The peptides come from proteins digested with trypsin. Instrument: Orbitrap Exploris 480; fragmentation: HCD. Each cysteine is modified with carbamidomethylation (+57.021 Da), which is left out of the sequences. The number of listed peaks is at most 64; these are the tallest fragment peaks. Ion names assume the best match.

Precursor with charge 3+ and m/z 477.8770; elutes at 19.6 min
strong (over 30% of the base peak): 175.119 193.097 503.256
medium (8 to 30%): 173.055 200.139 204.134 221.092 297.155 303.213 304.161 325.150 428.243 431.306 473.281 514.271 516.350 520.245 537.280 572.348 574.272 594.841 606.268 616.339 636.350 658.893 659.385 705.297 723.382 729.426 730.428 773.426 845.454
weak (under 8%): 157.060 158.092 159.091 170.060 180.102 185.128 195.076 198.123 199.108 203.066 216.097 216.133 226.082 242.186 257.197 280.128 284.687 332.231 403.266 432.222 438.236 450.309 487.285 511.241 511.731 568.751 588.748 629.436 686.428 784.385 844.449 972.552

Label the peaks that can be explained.
158.092 [y1-NH3]; 175.119 [y1]; 193.097 [a2]; 221.092 [b2]; 303.213 [y2]; 473.281 [y4-CH4SO]; 511.241 [y9-H2O 2+]; 511.731 [y9-NH3 2+]; 520.245 [y9 2+]; 537.280 [y4]; 568.751 [y10-H2O 2+]; 572.348 [y5-CH4SO]; 574.272 [y11-CH4SO 2+]; 606.268 [y11 2+]; 636.350 [y5]; 659.385 [y6-CH4SO]; 723.382 [y6]; 773.426 [y7-CH4SO]

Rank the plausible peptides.
GYGDSDNSVSM(ox)KR (very high)

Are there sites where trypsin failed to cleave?
n = 1; after K12.